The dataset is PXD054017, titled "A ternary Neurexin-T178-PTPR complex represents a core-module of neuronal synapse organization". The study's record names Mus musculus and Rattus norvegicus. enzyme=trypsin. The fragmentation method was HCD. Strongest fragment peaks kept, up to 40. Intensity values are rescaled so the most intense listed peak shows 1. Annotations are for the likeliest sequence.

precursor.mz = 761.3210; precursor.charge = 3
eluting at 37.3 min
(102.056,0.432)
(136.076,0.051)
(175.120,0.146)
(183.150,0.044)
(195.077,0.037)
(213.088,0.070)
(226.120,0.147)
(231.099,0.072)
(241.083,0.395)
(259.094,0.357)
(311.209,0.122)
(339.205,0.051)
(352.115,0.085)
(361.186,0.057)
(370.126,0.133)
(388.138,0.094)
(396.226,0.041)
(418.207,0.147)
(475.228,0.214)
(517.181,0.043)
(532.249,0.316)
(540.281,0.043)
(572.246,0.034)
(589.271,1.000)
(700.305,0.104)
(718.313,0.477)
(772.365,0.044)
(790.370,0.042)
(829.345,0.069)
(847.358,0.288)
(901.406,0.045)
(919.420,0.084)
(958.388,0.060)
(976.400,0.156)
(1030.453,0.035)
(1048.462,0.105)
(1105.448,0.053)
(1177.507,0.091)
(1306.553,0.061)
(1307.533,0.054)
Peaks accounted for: y1 (175.120), y3 (361.186), y4 (418.207), y5 (475.228), y6 (532.249), y7 (589.271), y8 (718.313), y9 (847.358), y10 (976.400), y11 (1105.448), b3 (226.120), b4 (339.205), b5 (396.226), b7 (540.281), b9 (790.370), b10 (919.420), b11 (1048.462), b12 (1177.507), b13 (1306.553), y7-17 (572.246), y8-18 (700.305), y9-18 (829.345), y10-18 (958.388), b9-18 (772.365), b10-18 (901.406), b11-18 (1030.453), a4 (311.209), int EE-28 (231.099), int EE-18 (241.083), int EE (259.094), int EEE-18 (370.126), int EEE (388.138), int EEEE (517.181), imm(E) (102.056), imm(Y) (136.076)
ID: AGPLGGSSYEEEEEEEGGGGGER
Est. probability: 99%
Competing matches: none found
PTMs: none | Theoretical neutral mass: 2280.9255 Da | Precursor mass error: +6.9 ppm | Explained intensity: 95% | Measured neutral mass: 2280.941 Da | Residues the ladder does not order: A1-P3, G6-S7, S8-Y9, G21-E22